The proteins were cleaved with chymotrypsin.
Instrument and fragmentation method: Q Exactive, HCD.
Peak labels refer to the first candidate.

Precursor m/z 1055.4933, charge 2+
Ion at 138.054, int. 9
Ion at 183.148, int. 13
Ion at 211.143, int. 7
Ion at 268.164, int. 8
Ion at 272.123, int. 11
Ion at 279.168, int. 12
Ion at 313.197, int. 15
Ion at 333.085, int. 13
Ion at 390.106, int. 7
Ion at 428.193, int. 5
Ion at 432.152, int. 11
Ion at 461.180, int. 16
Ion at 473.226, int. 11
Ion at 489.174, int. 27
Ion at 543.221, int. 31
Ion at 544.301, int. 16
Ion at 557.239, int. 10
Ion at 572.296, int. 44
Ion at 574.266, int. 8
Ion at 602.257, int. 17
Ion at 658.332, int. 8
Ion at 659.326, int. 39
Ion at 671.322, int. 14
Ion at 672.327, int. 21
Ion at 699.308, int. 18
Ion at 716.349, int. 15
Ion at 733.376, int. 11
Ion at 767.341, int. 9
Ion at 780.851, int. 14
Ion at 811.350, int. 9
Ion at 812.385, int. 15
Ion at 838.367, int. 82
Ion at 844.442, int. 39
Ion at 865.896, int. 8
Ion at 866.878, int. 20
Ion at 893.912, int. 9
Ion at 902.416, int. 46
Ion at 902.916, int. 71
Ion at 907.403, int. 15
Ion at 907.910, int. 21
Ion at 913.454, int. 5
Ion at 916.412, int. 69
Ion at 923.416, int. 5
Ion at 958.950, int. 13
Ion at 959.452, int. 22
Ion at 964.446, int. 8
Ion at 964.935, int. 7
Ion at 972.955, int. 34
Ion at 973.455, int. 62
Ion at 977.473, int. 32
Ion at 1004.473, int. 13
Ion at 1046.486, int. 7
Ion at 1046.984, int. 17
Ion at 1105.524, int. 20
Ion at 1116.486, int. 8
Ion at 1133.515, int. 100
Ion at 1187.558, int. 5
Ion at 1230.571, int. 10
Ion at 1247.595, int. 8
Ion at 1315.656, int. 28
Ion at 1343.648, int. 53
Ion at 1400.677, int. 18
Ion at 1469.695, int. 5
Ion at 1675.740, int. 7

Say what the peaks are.
| m/z | ion |
|---|---|
| 183.148 | internal PI-CO |
| 211.143 | internal PI |
| 268.164 | internal PIG |
| 272.123 | internal DGV |
| 279.168 | y2 |
| 313.197 | b3 |
| 333.085 | internal GC[Carbamidomethyl]D |
| 390.106 | internal GC[Carbamidomethyl]DG |
| 428.193 | internal PIGC[Carbamidomethyl] |
| 432.152 | internal C[Carbamidomethyl]DGV |
| 473.226 | b4 |
| 543.221 | internal PIGC[Carbamidomethyl]D |
| 544.301 | a5 |
| 572.296 | b5 |
| 659.326 | b6 |
| 672.327 | b12^2+ |
| 716.349 | b7 |
| 767.341 | y7 |
| 780.851 | b14^2+ |
| 838.367 | b15^2+ |
| 844.442 | b8 |
| 866.878 | b16^2+ |
| 907.403 | b17-H2O^2+ |
| 907.910 | b17-H2O^2+ isotope |
| 916.412 | b17^2+ |
| 959.452 | y9-H2O |
| 964.446 | b18-NH3^2+ |
| 972.955 | b18^2+ |
| 973.455 | b18^2+ isotope |
| 977.473 | y9 |
| 1004.473 | b9 |
| 1046.486 | parent-H2O^2+ |
| 1046.984 | parent-NH3^2+ |
| 1105.524 | a10 |
| 1116.486 | b10-NH3 |
| 1133.515 | b10 |
| 1230.571 | b11 |
| 1315.656 | a12 |
| 1343.648 | b12 |
| 1400.677 | b13 |
| 1675.740 | b15 |

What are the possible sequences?
RGVC[Carbamidomethyl]VSGKC[Carbamidomethyl]EPIGC[Carbamidomethyl]DGVLF, 0.99

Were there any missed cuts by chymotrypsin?
Uncut after L18; total 1.

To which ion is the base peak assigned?
At m/z 1133.515 the ion is b10, which denotes the first 10 residues (RGVCVSGKCE), charge 1+.